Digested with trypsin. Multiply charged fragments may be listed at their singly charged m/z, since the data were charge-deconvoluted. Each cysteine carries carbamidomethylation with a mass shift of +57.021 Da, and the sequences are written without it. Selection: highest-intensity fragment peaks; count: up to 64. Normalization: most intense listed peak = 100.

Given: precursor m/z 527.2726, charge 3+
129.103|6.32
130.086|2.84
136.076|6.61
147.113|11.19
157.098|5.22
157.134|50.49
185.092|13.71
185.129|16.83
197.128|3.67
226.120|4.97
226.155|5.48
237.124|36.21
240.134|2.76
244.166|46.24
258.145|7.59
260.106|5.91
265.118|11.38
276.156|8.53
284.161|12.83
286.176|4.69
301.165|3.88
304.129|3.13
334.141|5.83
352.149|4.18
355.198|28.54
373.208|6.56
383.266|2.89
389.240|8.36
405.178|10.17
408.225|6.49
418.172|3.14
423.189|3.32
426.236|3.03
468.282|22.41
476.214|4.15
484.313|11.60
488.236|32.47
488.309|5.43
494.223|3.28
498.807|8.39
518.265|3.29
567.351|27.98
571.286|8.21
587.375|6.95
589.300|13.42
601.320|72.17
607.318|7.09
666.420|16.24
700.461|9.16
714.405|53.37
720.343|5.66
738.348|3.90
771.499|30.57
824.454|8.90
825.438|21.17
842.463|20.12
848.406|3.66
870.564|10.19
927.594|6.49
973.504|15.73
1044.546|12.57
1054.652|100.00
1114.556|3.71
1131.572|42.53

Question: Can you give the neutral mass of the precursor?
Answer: With 1.00728 as the proton mass, (m/z − 1.00728) × 3 = 1578.796 Da.

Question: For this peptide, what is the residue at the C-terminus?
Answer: Lysine [K].

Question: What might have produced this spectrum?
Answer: AITYSAMQIIDEPK (99%)

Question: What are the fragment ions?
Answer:
601.320 → y5+
714.405 → y6+
157.134 → a2+
244.166 → y2+
1131.572 → y10+
237.124 → internal TY-CO
488.236 → y4+
355.198 → y3-H2O+
825.438 → y7-NH3+
842.463 → y7+
185.129 → b2+
973.504 → y8+
589.300 → b6-H2O+
1044.546 → y9+
265.118 → internal TY
147.113 → y1+
824.454 → y7-H2O+
136.076 → Imm-Y
373.208 → y3+
129.103 → y1-H2O+
260.106 → internal MQ
334.141 → internal TYS-H2O
720.343 → b7-H2O+
226.155 → y2-H2O+
286.176 → b3+
352.149 → internal TYS
738.348 → b7+
301.165 → y5++
1114.556 → y10-NH3+
848.406 → b8-H2O+
423.189 → internal TYSA
518.265 → b5-H2O+
130.086 → y1-NH3+

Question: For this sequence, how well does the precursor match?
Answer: Referenced to the computed m/z of 527.2727, the error is -0.2 ppm.

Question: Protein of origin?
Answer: Protein archease-like (LOC118262741, A0A2H1WEF7, Spodoptera frugiperda), residues 134 to 147; it is shared, with other genes numbering 1.

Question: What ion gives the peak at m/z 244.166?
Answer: Peak m/z 244.166 -> y2+: the last 2 residues (PK), charge 1+.

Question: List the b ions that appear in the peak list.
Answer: b2, b3 and b7.